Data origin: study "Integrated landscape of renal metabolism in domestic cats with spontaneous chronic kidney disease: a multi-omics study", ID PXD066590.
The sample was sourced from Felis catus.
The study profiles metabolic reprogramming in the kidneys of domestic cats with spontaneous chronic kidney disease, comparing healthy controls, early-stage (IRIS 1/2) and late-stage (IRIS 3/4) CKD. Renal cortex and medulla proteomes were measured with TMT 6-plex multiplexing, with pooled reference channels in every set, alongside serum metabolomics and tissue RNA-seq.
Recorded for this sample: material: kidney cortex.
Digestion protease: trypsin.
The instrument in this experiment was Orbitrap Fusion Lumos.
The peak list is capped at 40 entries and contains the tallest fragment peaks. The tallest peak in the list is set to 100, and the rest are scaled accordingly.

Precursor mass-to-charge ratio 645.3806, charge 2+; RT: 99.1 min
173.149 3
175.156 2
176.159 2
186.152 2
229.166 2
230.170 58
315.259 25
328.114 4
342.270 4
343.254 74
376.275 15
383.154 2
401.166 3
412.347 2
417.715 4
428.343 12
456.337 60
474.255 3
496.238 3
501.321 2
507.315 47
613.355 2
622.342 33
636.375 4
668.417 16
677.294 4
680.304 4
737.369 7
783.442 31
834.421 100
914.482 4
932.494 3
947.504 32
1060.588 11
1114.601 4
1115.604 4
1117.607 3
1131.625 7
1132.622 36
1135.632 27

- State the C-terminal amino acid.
  Lysine (K)

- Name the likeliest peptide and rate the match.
  (tmt)-LLPDDMK(tmt)
Certainty: 0.99
Other candidates: none

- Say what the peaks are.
  m/z 376.275: y1
m/z 507.315: y2
m/z 622.342: y3
m/z 737.369: y4
m/z 834.421: y5
m/z 417.715: y5++
m/z 947.504: y6
m/z 474.255: y6++
m/z 343.254: b1
m/z 456.337: b2
m/z 668.417: b4
m/z 783.442: b5
m/z 914.482: b6
m/z 315.259: a1
m/z 428.343: a2
m/z 636.375: parent-H2O++
m/z 328.114: int. PDD
m/z 230.170: whole tag

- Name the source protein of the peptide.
  Long-chain-fatty-acid--CoA ligase (ACSL5, A0ABI7W132), residues 388 to 394.

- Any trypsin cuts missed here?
  No, none.

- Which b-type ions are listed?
  b1, b2, b4, b5 and b6.

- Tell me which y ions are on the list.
  y1, y2, y3, y4, y5 and y6.